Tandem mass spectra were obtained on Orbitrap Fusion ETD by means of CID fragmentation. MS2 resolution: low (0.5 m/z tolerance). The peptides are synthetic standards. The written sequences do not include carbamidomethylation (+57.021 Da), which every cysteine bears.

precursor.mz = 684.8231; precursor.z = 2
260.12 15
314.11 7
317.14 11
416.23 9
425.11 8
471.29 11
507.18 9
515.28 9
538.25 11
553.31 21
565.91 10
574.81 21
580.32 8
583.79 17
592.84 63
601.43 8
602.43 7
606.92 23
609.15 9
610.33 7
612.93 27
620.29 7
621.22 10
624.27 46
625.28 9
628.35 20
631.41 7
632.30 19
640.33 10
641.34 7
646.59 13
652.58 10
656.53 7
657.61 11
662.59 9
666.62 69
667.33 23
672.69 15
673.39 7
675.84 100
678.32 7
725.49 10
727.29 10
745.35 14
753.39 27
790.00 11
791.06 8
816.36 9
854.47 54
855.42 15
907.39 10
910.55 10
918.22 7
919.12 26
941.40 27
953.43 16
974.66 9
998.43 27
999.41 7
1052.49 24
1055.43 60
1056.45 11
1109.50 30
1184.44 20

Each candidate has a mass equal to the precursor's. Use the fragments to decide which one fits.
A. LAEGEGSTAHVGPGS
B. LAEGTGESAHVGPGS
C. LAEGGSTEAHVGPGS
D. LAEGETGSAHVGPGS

C, which is LAEGGSTEAHVGPGS. Ion types: b and y; matched: 18 for A, 17 for B, 22 for C and 18 for D.

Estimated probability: 0.99
Explained peaks: y3+ 260.12, b3+ 314.11, y4+ 317.14, y5+ 416.23, y10++ 471.29, b6+ 515.28, y6+ 553.31, y13++ 592.84, y7+ 624.27, y7+ isotope 625.28, y14++ 628.35, p-H2O++ 675.84, b8-H2O+ 727.29, b8+ 745.35, y8+ 753.39, b9+ 816.36, y9+ 854.47, y9+ isotope 855.42, y10+ 941.40, b10+ 953.43, y11+ 998.43, y11+ isotope 999.41, b11+ 1052.49, y12+ 1055.43, y12+ isotope 1056.45, b12+ 1109.50, y13+ 1184.44